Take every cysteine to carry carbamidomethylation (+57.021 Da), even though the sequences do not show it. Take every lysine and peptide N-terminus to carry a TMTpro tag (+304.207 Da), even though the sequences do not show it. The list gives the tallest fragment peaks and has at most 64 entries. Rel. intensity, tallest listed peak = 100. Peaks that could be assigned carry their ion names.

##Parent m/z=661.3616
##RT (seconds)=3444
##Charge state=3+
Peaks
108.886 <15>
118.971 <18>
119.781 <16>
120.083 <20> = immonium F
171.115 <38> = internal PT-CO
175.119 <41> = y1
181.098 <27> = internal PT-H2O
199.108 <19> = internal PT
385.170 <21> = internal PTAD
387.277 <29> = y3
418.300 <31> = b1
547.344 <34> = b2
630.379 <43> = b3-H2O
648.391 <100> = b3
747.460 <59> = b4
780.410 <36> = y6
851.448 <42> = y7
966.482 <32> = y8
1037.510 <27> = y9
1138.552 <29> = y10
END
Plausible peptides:
1) IETVPTADAFMDLVR, 99%
Modified residues: only the fixed ones | Molecular formula: C82[13C]7H145N19[15N]2O27S | Mass error: +5.8 ppm | Matched intensity: 93% | Bonds covered: 11 of 14 | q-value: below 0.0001 | Source protein: Excitatory amino acid transporter 4 (Slc1a6, O35544) | Protein positions: 166-180 | Species: Mus musculus | Residues the ladder does not order: F10-D12, L13-V14

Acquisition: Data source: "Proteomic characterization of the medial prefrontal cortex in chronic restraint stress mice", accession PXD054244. Derived from Mus musculus. Protease for the digest: trypsin. Source instrument: Orbitrap Fusion Lumos.